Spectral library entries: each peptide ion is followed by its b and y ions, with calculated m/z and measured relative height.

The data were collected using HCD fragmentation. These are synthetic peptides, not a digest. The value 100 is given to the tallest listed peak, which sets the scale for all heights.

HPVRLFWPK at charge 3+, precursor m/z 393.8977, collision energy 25
<peaks>
| 147.113 | 5 | [y1],
| 235.119 | 2 | [b2],
| 244.166 | 18 | [y2],
| 245.648 | 1 | [b4^2],
| 375.724 | 6 | [b6^2],
| 430.245 | 2 | [y3],
| 468.764 | 21 | [b7^2],
| 473.287 | 2 | [y7^2],
| 517.290 | 5 | [b8^2],
| 521.813 | 100 | [y8^2],
| 750.441 | 3 | [b6],
| 936.520 | 2 | [b7]
</peaks>

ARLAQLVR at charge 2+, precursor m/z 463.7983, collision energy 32
<peaks>
| 175.119 | 99 | [y1],
| 228.146 | 17 | [b2],
| 270.666 | 12 | [b5^2],
| 274.187 | 8 | [y2],
| 327.208 | 5 | [b6^2],
| 341.230 | 5 | [b3],
| 387.271 | 13 | [y3],
| 412.267 | 8 | [b4],
| 428.280 | 5 | [y7^2],
| 515.330 | 28 | [y4],
| 540.325 | 48 | [b5],
| 586.367 | 64 | [y5],
| 653.409 | 73 | [b6],
| 699.451 | 100 | [y6],
| 752.478 | 49 | [b7]
</peaks>

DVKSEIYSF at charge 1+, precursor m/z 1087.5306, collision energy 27
<peaks>
| 343.198 | 14 | [b3],
| 416.182 | 6 | [y3],
| 430.230 | 9 | [b4],
| 559.272 | 83 | [b5],
| 672.356 | 100 | [b6],
| 835.420 | 65 | [b7],
| 873.435 | 38 | [y7],
| 922.452 | 40 | [b8],
| 972.504 | 20 | [y8]
</peaks>